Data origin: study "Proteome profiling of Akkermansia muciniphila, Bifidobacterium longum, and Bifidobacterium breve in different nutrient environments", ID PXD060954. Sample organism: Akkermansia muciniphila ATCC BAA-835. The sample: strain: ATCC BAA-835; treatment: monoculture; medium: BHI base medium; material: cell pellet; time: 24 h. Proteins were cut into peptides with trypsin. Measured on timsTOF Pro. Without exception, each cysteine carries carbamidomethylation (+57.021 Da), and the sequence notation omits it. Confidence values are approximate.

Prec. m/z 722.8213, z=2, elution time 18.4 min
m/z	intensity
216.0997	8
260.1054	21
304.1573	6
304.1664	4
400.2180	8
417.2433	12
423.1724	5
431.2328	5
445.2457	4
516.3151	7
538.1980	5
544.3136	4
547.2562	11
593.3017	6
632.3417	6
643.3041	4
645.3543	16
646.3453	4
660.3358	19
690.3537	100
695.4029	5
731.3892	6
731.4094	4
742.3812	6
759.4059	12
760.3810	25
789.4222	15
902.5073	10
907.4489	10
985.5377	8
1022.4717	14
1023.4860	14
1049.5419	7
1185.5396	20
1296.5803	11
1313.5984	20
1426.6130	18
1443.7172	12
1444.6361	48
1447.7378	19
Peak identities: 304.1573 -> y2, 417.2433 -> y3, 516.3151 -> y4, 645.3543 -> y5, 760.3810 -> y6, 907.4489 -> y7, 1022.4717 -> y8, 1185.5396 -> y9, 1313.5984 -> y10, 260.1054 -> b2, 423.1724 -> b3, 538.1980 -> b4, 400.2180 -> y3-NH3, 1296.5803 -> y10-NH3, 1444.6361 -> precursor
Ranking:
1. MQYDFDEVIER [0.99]
PTMs: none | Explained intensity: 42% | Bond coverage: 9 of 10 | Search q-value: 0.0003 | From protein: cysteine-S-conjugate beta-lyase (Amuc_2102, B2UPN3) | Taxon: Akkermansia muciniphila | Observed mass: 1443.628 Da | Residues the ladder does not order: E10-R11